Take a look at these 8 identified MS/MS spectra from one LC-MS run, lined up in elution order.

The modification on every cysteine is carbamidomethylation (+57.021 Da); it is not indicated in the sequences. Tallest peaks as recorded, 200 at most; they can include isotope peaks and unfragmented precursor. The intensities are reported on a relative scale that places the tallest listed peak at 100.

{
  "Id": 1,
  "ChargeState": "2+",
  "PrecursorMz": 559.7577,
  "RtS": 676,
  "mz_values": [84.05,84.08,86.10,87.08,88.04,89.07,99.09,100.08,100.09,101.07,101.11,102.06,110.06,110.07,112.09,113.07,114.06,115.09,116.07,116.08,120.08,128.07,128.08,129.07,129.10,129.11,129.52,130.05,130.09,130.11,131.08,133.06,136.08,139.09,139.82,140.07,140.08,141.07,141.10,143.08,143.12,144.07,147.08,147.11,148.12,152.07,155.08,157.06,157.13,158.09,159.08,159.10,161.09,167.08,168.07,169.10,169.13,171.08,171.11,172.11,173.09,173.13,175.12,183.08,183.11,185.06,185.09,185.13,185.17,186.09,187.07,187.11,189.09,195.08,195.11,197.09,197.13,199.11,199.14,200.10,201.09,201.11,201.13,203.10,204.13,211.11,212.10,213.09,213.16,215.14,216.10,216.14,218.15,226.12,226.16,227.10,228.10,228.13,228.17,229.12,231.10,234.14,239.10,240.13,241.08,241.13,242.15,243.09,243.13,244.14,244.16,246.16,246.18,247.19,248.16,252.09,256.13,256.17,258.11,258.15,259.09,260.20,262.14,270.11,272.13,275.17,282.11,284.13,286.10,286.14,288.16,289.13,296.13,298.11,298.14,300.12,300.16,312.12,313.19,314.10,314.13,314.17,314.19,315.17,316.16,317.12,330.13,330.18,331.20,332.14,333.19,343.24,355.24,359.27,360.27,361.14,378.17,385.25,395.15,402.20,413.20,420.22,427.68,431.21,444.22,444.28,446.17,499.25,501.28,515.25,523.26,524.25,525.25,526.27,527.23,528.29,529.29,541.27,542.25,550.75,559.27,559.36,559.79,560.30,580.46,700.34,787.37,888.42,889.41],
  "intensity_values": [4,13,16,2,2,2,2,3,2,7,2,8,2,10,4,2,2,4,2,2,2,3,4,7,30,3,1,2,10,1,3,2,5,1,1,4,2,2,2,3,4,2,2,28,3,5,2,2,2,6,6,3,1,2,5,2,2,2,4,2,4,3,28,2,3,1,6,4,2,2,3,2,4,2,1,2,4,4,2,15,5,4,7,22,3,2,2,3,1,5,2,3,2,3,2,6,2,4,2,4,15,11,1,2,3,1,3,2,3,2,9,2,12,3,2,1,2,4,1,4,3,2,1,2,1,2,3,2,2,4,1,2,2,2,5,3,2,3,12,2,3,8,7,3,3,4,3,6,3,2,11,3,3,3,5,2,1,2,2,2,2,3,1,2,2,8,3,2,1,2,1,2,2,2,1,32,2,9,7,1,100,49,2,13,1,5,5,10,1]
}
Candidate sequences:
- TETSGDPNAAR (99%)
Modifications: none; Formula: C43H71N15O20; Theoretical neutral mass: 1117.5000 Da; Mass error: +0.8 ppm; Species: Caenorhabditis elegans; Measured neutral mass: 1117.501 Da; Stretches of unproven order: T1-E2, G5-D6, P7-A9
Fragment ions: y1 at 175.12; y2 at 246.16; y5 at 528.29; y7 at 700.34; y8 at 787.37; y9 at 888.42; b2 at 231.10; b3 at 332.14; y1-NH3 at 158.09; y5-NH3++ at 256.13; b2-H2O at 213.09; b3-H2O at 314.13; a2 at 203.10; precursor-H2O++ at 550.75; internal GDP at 270.11; internal TSGD at 361.14; imm. E-H2O at 84.05; imm. D at 88.04; imm. E at 102.06; imm. R-NH3 at 112.09; imm. R at 129.11; y5 M+1 at 529.29

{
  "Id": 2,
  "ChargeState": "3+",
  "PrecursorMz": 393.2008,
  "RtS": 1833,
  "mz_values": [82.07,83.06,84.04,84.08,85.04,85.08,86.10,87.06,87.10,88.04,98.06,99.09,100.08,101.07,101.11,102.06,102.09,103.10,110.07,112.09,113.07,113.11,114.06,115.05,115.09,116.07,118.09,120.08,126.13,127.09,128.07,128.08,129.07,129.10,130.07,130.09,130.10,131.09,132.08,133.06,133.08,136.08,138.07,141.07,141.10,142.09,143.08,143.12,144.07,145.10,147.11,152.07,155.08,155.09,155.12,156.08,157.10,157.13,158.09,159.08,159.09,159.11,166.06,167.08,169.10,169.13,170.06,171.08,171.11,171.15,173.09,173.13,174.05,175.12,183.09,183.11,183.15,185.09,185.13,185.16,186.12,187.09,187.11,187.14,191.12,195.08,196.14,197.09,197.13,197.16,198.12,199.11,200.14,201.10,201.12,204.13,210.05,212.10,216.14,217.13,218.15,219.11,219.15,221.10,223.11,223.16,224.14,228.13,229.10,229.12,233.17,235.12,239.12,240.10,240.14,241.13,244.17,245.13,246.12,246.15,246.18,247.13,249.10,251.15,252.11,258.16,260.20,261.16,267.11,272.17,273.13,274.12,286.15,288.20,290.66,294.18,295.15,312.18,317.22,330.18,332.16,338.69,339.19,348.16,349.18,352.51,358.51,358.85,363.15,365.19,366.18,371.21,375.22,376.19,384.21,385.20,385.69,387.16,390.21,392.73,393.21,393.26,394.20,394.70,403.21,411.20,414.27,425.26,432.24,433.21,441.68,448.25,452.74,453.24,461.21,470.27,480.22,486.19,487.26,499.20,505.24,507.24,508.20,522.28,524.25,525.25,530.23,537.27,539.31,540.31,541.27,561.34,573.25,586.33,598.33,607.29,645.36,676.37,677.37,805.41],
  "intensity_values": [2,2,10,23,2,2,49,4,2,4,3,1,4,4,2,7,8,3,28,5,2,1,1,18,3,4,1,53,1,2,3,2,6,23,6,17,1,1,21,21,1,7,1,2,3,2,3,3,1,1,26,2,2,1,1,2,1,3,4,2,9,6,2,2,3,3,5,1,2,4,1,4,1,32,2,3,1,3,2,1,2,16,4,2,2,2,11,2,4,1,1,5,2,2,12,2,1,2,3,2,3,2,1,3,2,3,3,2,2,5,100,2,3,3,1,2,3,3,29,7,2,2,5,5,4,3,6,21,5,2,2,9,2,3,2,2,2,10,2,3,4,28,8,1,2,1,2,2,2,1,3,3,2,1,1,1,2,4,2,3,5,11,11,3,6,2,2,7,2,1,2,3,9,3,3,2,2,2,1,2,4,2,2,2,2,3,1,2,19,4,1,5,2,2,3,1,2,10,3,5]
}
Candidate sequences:
- SWVEHNIHR (99%)
Modifications: none; Formula: C52H76N18O14; Theoretical neutral mass: 1176.5788 Da; Mass error: +1.5 ppm; Species: Caenorhabditis elegans; Measured neutral mass: 1176.581 Da; Stretches of unproven order: S1-W2
Fragment ions: y1 at 175.12; y2 at 312.18; y3 at 425.26; y4 at 539.31; y5 at 676.37; y5++ at 338.69; y6 at 805.41; y6++ at 403.21; y7++ at 452.74; b2 at 274.12; y1-NH3 at 158.09; y2-NH3 at 295.15; y4-NH3 at 522.28; y5-NH3++ at 330.18; y8-NH3++ at 537.27; a2 at 246.12; internal VEH at 366.18; internal VEHN at 480.22; imm. E-H2O at 84.04; imm. L/I at 86.10; imm. N at 87.06; imm. E at 102.06; imm. H at 110.07; imm. R-NH3 at 112.09; imm. W at 159.09; imm. L/I M+1 at 87.10; a2 M+1 at 247.13; y5++ M+1 at 339.19; y7++ M+1 at 453.24; y4 M+1 at 540.31; y5 M+1 at 677.37

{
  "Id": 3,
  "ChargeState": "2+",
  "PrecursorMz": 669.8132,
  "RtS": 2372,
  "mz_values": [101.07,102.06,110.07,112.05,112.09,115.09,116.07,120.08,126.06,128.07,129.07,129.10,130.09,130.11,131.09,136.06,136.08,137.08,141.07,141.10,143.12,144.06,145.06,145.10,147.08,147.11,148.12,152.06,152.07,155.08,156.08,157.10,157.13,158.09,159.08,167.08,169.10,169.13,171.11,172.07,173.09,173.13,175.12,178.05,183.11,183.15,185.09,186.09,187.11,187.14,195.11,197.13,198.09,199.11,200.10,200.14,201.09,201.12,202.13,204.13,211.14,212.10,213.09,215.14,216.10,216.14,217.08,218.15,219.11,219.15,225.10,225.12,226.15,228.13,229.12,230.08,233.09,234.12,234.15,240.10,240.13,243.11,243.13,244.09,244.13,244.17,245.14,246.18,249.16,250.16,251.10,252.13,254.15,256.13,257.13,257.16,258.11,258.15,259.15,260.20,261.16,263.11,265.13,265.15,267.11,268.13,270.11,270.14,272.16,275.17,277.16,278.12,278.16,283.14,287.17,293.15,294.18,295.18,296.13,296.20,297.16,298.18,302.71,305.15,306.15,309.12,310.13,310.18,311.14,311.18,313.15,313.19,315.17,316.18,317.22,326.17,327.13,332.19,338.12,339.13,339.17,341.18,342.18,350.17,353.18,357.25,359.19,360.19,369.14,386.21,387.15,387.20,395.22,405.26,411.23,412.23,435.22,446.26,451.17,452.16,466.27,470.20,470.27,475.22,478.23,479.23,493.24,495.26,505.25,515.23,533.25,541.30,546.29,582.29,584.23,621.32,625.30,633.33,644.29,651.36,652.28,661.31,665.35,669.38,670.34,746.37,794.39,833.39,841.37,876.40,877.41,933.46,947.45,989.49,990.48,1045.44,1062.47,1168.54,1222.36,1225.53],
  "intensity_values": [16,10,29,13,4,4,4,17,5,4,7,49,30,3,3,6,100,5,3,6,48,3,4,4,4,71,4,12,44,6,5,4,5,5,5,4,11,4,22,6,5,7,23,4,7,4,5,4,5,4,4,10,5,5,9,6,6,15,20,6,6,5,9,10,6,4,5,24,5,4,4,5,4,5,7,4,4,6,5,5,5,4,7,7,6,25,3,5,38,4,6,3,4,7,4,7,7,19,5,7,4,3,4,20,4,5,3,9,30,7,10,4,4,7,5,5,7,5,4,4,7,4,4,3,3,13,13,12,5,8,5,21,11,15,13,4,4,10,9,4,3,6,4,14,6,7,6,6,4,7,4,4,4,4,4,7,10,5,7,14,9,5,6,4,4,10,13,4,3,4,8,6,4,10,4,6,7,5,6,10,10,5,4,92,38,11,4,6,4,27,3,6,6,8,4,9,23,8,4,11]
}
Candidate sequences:
- IYDNSGNEEGLK (99%)
Modifications: none; Formula: C56H87N15O23; Theoretical neutral mass: 1337.6099 Da; Mass error: +1.4 ppm; Species: Caenorhabditis elegans; Measured neutral mass: 1337.612 Da; Stretches of unproven order: G6-E8
Fragment ions: y1 at 147.11; y2 at 260.20; y3 at 317.22; y4 at 446.26; y7 at 746.37; y8 at 833.39; y9 at 947.45; y10 at 1062.47; y11 at 1225.53; b2 at 277.16; y1-H2O at 129.10; y1-NH3 at 130.09; y10-NH3 at 1045.44; a2 at 249.16; imm. E at 102.06; imm. Y at 136.08; y1-H2O M+1 at 130.11; imm. Y M+1 at 137.08; y1 M+1 at 148.12; a2 M+1 at 250.16; b2 M+1 at 278.16

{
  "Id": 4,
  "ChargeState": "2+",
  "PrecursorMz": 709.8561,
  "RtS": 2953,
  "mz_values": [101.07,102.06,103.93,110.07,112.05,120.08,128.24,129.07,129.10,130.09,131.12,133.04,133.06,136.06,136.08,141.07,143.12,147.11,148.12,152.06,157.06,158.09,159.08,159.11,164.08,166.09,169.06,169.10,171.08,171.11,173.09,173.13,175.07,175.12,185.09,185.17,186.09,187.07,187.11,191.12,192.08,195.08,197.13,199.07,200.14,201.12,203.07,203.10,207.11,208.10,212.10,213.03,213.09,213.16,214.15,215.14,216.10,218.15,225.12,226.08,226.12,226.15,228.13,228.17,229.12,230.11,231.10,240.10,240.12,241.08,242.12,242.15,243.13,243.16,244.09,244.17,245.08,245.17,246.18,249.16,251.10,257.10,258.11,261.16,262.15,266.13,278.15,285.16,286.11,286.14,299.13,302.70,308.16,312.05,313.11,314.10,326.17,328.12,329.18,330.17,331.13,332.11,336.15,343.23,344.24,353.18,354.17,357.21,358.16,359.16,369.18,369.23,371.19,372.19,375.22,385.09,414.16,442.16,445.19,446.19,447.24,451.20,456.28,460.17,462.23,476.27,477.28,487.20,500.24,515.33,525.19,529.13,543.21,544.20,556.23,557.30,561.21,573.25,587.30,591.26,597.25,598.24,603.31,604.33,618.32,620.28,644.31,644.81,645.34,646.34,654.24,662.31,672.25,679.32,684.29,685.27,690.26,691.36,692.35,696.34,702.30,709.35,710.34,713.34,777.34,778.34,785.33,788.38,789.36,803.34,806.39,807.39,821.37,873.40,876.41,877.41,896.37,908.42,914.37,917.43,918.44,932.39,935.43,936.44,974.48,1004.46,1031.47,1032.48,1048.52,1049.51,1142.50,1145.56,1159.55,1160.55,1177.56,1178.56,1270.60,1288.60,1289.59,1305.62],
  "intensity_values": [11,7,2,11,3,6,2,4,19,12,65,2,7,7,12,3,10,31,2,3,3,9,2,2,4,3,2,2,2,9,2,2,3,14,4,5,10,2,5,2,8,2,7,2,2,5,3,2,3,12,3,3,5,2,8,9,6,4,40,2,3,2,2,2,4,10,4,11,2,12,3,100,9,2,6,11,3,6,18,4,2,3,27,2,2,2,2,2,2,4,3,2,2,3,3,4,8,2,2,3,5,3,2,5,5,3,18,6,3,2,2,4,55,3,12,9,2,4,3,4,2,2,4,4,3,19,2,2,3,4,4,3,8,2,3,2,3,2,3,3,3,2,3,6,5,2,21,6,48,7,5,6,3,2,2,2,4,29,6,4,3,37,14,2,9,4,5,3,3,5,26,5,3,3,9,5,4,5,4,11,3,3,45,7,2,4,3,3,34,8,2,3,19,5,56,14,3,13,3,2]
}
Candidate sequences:
- IQEIEDSQTEVK (99%)
Modifications: none; Formula: C59H99N15O25; Theoretical neutral mass: 1417.6937 Da; Mass error: +2.8 ppm; Species: Caenorhabditis elegans; Measured neutral mass: 1417.698 Da; Stretches of unproven order: none
Fragment ions: y1 at 147.11; y2 at 246.18; y3 at 375.22; y4 at 476.27; y5 at 604.33; y6 at 691.36; y7 at 806.39; y8 at 935.43; y9 at 1048.52; y10 at 1177.56; y11 at 1305.62; b2 at 242.15; b3 at 371.19; y1-H2O at 129.10; y1-NH3 at 130.09; y2-H2O at 228.17; y3-H2O at 357.21; y5-NH3 at 587.30; y7-H2O at 788.38; y7-NH3 at 789.36; y8-H2O at 917.43; y10-H2O at 1159.55; y11-NH3 at 1288.60; y11-H2O++ at 644.31; b2-NH3 at 225.12; b3-H2O at 353.18; b3-NH3 at 354.17; a2 at 214.15; internal DS-CO at 175.07; internal EV-CO at 201.12; internal DS at 203.07; internal TE-CO at 203.10; internal QT-H2O at 212.10; internal TE-H2O at 213.09; internal SQ at 216.10; internal EV at 229.12; internal QT at 230.11; internal TE at 231.10; internal QE-H2O at 240.10; internal ED at 245.08; internal QE at 258.11; internal DSQ-H2O at 313.11; internal EDS-H2O at 314.10; internal TEV at 330.17; internal DSQ at 331.13; internal EDS at 332.11; internal IED at 358.16; internal QTE at 359.16; internal IEDS at 445.19; internal SQTE at 446.19; internal EDSQ at 460.17; internal EIED at 487.20; internal QEIE at 500.24; imm. Q at 101.07; imm. E at 102.06; y1 M+1 at 148.12; b3 M+1 at 372.19; y4 M+1 at 477.28; y11-H2O++ M+1 at 644.81; y7 M+1 at 807.39; y8-H2O M+1 at 918.44; y8 M+1 at 936.44; y10-H2O M+1 at 1160.55; y10 M+1 at 1178.56

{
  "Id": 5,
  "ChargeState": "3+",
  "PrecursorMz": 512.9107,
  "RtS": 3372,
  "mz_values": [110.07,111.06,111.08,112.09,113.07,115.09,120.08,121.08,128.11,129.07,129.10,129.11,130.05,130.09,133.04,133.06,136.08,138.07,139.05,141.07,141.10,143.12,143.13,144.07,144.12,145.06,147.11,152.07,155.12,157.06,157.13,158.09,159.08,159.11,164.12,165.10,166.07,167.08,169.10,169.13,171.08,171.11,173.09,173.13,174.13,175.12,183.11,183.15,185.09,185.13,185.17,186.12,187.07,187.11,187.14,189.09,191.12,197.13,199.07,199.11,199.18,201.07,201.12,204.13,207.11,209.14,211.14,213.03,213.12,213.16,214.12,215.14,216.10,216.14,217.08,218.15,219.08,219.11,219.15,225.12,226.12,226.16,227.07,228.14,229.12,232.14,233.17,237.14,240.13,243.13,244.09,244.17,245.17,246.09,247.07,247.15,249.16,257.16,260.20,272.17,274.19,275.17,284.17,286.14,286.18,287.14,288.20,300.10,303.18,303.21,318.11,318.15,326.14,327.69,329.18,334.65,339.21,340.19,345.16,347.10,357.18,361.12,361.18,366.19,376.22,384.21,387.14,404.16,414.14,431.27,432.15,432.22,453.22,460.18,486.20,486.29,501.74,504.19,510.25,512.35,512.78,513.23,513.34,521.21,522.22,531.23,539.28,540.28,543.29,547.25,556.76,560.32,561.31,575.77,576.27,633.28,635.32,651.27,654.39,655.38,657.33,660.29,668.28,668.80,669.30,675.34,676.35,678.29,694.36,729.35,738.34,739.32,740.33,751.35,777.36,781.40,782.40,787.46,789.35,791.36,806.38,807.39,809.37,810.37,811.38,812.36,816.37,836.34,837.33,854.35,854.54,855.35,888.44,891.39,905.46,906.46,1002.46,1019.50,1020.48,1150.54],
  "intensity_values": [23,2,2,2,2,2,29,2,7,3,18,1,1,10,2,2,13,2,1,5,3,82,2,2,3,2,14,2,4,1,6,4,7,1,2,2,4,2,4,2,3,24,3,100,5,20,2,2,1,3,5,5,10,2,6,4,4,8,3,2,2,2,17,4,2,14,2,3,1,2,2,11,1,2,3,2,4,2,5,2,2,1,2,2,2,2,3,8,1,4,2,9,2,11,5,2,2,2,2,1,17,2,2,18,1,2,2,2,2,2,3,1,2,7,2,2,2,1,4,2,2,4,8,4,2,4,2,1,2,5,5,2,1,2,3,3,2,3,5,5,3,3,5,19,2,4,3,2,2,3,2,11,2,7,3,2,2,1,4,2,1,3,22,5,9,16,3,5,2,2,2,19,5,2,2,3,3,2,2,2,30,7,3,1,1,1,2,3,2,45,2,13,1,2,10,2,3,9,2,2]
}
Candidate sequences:
- TVADMNVMDEQRK (99%)
Modifications: none; Formula: C61H105N19O23S2; Theoretical neutral mass: 1535.7072 Da; Mass error: +2.0 ppm; Measured neutral mass: 1535.710 Da; Stretches of unproven order: T1-V2
Fragment ions: y1 at 147.11; y2 at 303.21; y3 at 431.27; y4 at 560.32; y5 at 675.34; y6 at 806.38; y7 at 905.46; y8 at 1019.50; y8++ at 510.25; y9 at 1150.54; y9++ at 575.77; y10++ at 633.28; y11++ at 668.80; b2 at 201.12; y1-H2O at 129.10; y1-NH3 at 130.09; y4-NH3 at 543.29; y5-H2O at 657.33; y6-NH3 at 789.35; y8-NH3 at 1002.46; y8-NH3++ at 501.74; y11-NH3++ at 660.29; b2-H2O at 183.11; a2 at 173.13; a3 at 244.17; internal VAD at 286.14; internal ADM at 318.11; internal MNV at 345.16; internal DMN at 361.12; internal ADMN at 432.15; internal DMNV at 460.18; imm. R-NH3 at 112.09; imm. R at 129.11; a2 M+1 at 174.13; internal VAD M+1 at 287.14; y9++ M+1 at 576.27; y5 M+1 at 676.35; y6 M+1 at 807.39; y7 M+1 at 906.46

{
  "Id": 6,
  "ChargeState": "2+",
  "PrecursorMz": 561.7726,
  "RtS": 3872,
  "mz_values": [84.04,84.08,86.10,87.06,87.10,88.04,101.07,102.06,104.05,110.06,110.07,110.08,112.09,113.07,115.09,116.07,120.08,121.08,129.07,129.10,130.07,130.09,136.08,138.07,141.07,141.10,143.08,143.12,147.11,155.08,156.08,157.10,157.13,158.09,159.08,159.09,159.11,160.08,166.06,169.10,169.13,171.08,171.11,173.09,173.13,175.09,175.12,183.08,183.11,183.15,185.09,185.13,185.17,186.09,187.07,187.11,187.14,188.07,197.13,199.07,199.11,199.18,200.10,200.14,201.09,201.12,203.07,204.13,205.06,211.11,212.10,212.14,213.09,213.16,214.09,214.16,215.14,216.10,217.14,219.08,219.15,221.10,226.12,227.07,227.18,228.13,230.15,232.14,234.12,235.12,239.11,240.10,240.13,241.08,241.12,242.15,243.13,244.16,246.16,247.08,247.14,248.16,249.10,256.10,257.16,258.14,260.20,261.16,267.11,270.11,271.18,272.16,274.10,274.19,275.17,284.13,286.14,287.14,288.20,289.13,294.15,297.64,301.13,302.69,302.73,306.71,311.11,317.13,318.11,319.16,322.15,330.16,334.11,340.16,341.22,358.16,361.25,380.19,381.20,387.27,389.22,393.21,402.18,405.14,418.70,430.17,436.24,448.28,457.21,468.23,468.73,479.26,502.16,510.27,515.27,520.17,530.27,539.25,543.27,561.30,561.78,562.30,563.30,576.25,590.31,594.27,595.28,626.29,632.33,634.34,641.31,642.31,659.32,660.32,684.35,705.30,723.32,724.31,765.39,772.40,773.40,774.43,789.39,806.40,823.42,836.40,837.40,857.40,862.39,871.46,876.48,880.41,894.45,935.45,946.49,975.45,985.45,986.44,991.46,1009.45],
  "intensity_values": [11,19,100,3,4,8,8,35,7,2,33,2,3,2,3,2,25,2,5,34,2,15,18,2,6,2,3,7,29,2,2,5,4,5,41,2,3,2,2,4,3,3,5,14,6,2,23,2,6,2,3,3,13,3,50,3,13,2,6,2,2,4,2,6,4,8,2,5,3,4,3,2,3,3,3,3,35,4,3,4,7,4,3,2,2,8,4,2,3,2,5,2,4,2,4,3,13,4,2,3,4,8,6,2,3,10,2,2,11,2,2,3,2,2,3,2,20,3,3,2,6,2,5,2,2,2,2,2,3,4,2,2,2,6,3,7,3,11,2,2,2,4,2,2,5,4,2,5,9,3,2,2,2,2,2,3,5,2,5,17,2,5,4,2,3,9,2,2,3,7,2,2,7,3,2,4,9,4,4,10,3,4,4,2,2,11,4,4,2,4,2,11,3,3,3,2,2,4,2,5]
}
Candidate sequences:
- LEDMADSITK (99%)
Modifications: none; Formula: C46H79N11O19S; Theoretical neutral mass: 1121.5274 Da; Mass error: +2.9 ppm; Species: Caenorhabditis elegans; Measured neutral mass: 1121.531 Da; Stretches of unproven order: A5-D6
Fragment ions: y1 at 147.11; y2 at 248.16; y3 at 361.25; y4 at 448.28; y6 at 634.34; y7 at 765.39; y8 at 880.41; y9 at 1009.45; b2 at 243.13; b3 at 358.16; y1-H2O at 129.10; y1-NH3 at 130.09; y2-H2O at 230.15; a2 at 215.14; precursor++ at 561.78; internal ADS-H2O at 256.10; internal ADS at 274.10; internal DMA at 318.11; internal MADS at 405.14; imm. E-H2O at 84.04; imm. K-NH3 at 84.08; imm. L/I at 86.10; imm. D at 88.04; imm. E at 102.06; imm. M at 104.05; imm. L/I M+1 at 87.10

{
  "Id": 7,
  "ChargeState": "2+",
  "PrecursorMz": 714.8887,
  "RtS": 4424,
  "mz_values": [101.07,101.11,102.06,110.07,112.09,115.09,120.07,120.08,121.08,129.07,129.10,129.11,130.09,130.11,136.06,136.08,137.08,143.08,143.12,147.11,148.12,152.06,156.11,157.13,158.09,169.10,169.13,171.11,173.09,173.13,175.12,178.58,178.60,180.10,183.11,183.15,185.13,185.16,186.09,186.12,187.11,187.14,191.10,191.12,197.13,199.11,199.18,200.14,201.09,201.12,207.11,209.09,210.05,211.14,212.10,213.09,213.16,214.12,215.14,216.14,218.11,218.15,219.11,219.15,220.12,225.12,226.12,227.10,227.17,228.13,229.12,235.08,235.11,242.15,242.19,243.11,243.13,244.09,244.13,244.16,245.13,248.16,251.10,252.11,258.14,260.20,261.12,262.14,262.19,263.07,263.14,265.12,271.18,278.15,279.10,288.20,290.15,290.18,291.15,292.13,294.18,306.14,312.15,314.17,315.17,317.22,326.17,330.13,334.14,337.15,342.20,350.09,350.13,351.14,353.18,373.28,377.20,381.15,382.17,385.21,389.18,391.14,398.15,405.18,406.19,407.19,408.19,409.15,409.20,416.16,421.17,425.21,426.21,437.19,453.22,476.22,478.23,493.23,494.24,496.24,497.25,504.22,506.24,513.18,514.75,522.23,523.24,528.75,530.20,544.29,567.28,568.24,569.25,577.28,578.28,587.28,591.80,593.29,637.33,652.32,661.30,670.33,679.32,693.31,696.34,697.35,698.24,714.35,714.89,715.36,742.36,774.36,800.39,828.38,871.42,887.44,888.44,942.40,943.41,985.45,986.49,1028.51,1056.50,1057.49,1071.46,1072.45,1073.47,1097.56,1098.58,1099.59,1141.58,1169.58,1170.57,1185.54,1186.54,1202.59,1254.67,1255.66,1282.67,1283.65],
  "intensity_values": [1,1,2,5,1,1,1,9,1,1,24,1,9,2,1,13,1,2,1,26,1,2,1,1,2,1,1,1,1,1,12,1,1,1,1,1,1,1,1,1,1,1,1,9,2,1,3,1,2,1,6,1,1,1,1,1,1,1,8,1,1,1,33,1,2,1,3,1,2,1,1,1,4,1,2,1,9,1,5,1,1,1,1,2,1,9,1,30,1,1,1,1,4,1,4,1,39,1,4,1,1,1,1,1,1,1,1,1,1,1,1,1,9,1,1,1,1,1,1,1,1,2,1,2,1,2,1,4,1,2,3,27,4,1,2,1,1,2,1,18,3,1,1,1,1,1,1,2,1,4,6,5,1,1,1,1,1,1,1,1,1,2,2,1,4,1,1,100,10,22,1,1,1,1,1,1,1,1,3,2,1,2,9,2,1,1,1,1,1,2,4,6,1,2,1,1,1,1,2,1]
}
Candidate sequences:
- ILDERDENAILK (98%)
Modifications: none; Formula: C61H105N17O22; Theoretical neutral mass: 1427.7620 Da; Mass error: +0.6 ppm; Species: Caenorhabditis elegans; Measured neutral mass: 1427.763 Da; Stretches of unproven order: E4-D6
Fragment ions: y1 at 147.11; y2 at 260.20; y3 at 373.28; y9++ at 544.29; y10 at 1202.59; b2 at 227.17; b3 at 342.20; b6 at 742.36; b7 at 871.42; b8 at 985.45; b8++ at 493.23; b9 at 1056.50; b9++ at 528.75; b10 at 1169.58; b11 at 1282.67; y1-H2O at 129.10; y1-NH3 at 130.09; y2-H2O at 242.19; y10-NH3++ at 593.29; a2 at 199.18; a9 at 1028.51; a10 at 1141.58; a11 at 1254.67; precursor++ at 714.89; imm. K at 101.11; imm. E at 102.06; imm. R-NH3 at 112.09; imm. R at 129.11; y1-H2O M+1 at 130.11; y1 M+1 at 148.12; b9 M+1 at 1057.49

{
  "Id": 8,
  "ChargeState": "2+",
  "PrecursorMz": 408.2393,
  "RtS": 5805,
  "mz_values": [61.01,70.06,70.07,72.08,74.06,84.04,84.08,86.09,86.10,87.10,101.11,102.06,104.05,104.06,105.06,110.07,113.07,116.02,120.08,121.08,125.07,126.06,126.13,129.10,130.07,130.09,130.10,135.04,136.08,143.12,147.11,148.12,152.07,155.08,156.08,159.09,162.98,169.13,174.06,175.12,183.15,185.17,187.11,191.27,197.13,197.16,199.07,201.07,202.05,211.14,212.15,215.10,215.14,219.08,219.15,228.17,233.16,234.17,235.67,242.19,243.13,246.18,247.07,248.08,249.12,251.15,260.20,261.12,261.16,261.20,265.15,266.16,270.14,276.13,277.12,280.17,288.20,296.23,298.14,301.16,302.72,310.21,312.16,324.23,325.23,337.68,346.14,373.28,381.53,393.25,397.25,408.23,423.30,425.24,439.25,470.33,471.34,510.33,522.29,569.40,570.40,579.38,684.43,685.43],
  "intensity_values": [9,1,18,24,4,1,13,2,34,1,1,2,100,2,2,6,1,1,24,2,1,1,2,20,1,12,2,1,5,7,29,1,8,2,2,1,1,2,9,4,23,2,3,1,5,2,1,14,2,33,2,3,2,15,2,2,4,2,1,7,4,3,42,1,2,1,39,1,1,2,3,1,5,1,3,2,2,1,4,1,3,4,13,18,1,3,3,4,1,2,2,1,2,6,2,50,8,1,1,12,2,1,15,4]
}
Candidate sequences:
- MDVPILK (99%)
Modifications: none; Formula: C37H66N8O10S; Theoretical neutral mass: 814.4623 Da; Mass error: +2.2 ppm; Species: Caenorhabditis elegans; Measured neutral mass: 814.464 Da; Stretches of unproven order: none
Fragment ions: y1 at 147.11; y2 at 260.20; y3 at 373.28; y4 at 470.33; y4++ at 235.67; y5 at 569.40; y6 at 684.43; b2 at 247.07; b3 at 346.14; y1-H2O at 129.10; y1-NH3 at 130.09; y2-H2O at 242.19; a2 at 219.08; internal VP-CO at 169.13; internal PI-CO at 183.15; internal DV-CO at 187.11; internal VP at 197.13; internal PI at 211.14; internal DV at 215.10; internal VPI at 310.21; internal DVP at 312.16; internal PIL at 324.23; internal VPIL at 423.30; internal DVPI at 425.24; imm. P at 70.07; imm. V at 72.08; imm. K-NH3 at 84.08; imm. L/I at 86.10; imm. K at 101.11; imm. M at 104.05; imm. L/I M+1 at 87.10; imm. M M+1 at 105.06; y1-H2O M+1 at 130.10; y1 M+1 at 148.12; internal PI M+1 at 212.15; b2 M+1 at 248.08; y2 M+1 at 261.20; internal PIL M+1 at 325.23; y4 M+1 at 471.34; y5 M+1 at 570.40; y6 M+1 at 685.43

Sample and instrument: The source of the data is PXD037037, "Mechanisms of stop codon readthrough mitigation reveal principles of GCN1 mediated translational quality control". The study covers Caenorhabditis elegans and Homo sapiens. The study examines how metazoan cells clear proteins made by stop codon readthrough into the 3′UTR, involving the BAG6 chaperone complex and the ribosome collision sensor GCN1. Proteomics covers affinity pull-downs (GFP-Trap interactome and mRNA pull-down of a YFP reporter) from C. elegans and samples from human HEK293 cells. The protease used was trypsin. The peptide ions were fragmented by HCD; the mass spectrometer was Q Exactive HF.